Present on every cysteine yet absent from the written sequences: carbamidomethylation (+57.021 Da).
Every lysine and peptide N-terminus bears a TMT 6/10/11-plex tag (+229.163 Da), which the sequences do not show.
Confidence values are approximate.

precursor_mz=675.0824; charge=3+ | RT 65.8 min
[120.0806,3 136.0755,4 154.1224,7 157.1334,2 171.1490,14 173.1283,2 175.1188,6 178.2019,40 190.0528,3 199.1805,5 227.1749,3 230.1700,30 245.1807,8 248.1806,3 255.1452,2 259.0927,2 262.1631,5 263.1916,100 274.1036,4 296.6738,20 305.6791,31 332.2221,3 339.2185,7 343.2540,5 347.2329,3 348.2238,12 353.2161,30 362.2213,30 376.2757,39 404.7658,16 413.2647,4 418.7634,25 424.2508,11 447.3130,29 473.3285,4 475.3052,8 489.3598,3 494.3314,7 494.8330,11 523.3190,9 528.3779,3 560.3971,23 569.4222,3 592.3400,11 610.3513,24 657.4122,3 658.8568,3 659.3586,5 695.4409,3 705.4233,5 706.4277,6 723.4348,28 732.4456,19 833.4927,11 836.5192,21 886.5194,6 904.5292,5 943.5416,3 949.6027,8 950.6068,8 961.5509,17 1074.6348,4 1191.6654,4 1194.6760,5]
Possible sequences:
1. GHVSIILLGATGDLAK (confidence 99%)
Mods: only the fixed ones; Elemental formula: C86[13C]8H161N21[15N]2O25; Monoisotopic mass: 2022.2243 Da; Cleavages seen: 13 of 15; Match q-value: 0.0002
Fragment assignments:
- int II-CO, 199.1805
- int II, 227.1749
- tag ion, 230.1700
- b3^2+, 262.1631
- int TGD, 274.1036
- b4-H2O^2+, 296.6738
- b4^2+, 305.6791
- b5-H2O^2+, 353.2161
- b5^2+, 362.2213
- y1, 376.2757
- b6^2+, 418.7634
- b2, 424.2508
- y2, 447.3130
- b7^2+, 475.3052
- b3, 523.3190
- y3, 560.3971
- b4-H2O, 592.3400
- b4, 610.3513
- y4-H2O, 657.4122
- a5, 695.4409
- b5-H2O, 705.4233
- b5, 723.4348
- y5, 732.4456
- y6, 833.4927
- b6, 836.5192
- y7-H2O, 886.5194
- y7, 904.5292
- y8-H2O, 943.5416
- b7, 949.6027
- b7 13C, 950.6068
- y8, 961.5509
- y9, 1074.6348

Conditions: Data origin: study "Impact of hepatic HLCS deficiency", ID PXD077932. The sample is from Mus musculus. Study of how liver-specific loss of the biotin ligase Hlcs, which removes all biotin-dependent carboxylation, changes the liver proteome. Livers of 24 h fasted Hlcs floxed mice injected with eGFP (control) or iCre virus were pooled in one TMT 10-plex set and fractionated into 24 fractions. Experimental condition: run type: fraction series; material: liver; genotype: Hlcs floxed; time: 24 h fasted; tmt mix: eGFP-injected control and iCre-injected Hlcs liver knockout; fraction: 24. The peptides come from proteins digested with trypsin. Instrument: Orbitrap Fusion Lumos; fragmentation: HCD.